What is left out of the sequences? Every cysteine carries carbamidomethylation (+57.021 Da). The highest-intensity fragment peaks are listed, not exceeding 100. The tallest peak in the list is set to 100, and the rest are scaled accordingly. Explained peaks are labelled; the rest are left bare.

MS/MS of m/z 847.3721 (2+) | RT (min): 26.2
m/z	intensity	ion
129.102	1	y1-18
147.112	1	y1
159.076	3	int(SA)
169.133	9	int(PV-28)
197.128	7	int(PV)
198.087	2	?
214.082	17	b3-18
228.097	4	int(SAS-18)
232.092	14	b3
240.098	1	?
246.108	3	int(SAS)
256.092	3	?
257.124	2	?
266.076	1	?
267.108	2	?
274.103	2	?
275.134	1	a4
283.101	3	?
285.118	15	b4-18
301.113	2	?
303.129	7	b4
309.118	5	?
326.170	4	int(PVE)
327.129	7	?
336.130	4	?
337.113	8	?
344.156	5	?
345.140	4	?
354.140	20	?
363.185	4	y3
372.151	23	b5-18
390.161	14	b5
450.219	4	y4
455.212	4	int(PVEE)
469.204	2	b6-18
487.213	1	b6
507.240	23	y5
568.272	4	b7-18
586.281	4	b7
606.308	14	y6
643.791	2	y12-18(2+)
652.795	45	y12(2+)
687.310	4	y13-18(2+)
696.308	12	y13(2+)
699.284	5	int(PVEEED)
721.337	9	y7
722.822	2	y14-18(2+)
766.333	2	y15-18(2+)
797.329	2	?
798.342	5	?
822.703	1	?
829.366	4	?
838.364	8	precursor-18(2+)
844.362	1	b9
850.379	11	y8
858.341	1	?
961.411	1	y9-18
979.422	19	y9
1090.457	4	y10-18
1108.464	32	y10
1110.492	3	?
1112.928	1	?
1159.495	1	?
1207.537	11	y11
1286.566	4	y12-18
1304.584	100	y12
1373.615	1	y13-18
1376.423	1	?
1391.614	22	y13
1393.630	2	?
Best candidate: SGSASPVEEEDVGSSEK
Chance of being right: 0.99
Modified residues: none
Elemental formula: C67H108N18O33
Calculated mass: 1692.7326 Da
Matched intensity: 84%
Bond coverage: 13 of 16
Species: Homo sapiens
Precursor neutral mass: 1692.730 Da

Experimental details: The sample under study is from Homo sapiens. Fragmentation type: HCD.